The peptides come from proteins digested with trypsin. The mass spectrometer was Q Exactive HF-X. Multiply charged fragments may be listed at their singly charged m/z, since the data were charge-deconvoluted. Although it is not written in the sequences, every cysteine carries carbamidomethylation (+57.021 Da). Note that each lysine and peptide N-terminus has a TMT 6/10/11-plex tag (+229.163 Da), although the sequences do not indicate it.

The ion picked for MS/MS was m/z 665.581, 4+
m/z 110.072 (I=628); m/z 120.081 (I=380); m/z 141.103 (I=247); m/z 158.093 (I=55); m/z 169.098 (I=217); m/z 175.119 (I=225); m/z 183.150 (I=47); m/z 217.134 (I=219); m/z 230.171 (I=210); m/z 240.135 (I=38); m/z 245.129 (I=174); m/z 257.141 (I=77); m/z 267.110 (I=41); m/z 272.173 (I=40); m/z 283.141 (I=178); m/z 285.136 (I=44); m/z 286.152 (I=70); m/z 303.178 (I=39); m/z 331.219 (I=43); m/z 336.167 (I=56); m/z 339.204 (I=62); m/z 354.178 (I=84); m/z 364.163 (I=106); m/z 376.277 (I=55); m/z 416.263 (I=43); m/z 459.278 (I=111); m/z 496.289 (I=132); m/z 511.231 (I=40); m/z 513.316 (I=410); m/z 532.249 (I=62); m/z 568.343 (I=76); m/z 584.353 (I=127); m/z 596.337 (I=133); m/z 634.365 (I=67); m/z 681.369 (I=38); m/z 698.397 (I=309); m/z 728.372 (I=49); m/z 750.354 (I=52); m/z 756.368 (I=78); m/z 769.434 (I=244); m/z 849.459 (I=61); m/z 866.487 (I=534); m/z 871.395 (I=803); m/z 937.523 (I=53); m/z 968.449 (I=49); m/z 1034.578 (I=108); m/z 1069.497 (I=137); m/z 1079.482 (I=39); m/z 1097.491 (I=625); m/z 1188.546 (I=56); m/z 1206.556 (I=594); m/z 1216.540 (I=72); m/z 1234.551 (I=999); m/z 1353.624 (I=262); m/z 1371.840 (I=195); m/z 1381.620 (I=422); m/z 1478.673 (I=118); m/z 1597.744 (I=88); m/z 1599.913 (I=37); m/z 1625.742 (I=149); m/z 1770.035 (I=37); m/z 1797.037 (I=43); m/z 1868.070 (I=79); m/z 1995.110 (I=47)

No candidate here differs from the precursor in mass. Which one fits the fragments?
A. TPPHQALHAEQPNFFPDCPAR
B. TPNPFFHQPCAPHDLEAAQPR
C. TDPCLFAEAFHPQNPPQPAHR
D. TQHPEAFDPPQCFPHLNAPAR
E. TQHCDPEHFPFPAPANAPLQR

Answer E: TQHCDPEHFPFPAPANAPLQR. The number of matched b and y ions is 2 for A, 3 for B, 2 for C, 4 for D and 21 for E.

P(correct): 0.99
Labelled peaks:
110.072 → immonium H
120.081 → immonium F
141.103 → int PA-CO
158.093 → y1-NH3
169.098 → int PA
175.119 → y1
217.134 → int FP-CO
230.171 → whole tag
240.135 → int APA
245.129 → int FP
257.141 → int HF-CO
267.110 → int EH
283.141 → int PAN
285.136 → int HF
286.152 → y2-NH3
303.178 → y2
331.219 → b1
339.204 → int PLQ
354.178 → int APAN
364.163 → int PEH
416.263 → y3
459.278 → b2
496.289 → y4-NH3
511.231 → int PEHF
513.316 → y4
568.343 → a3
584.353 → y5
596.337 → b3
681.369 → y6-NH3
698.397 → y6
728.372 → a4
756.368 → b4
769.434 → y7
849.459 → y8-NH3
866.487 → y8
871.395 → b5
937.523 → y9
968.449 → b6
1034.578 → y10
1069.497 → a7
1079.482 → b7-H2O
1097.491 → b7
1206.556 → a8
1216.540 → b8-H2O
1234.551 → b8
1353.624 → a9
1381.620 → b9
1478.673 → b10
1597.744 → a11
1625.742 → b11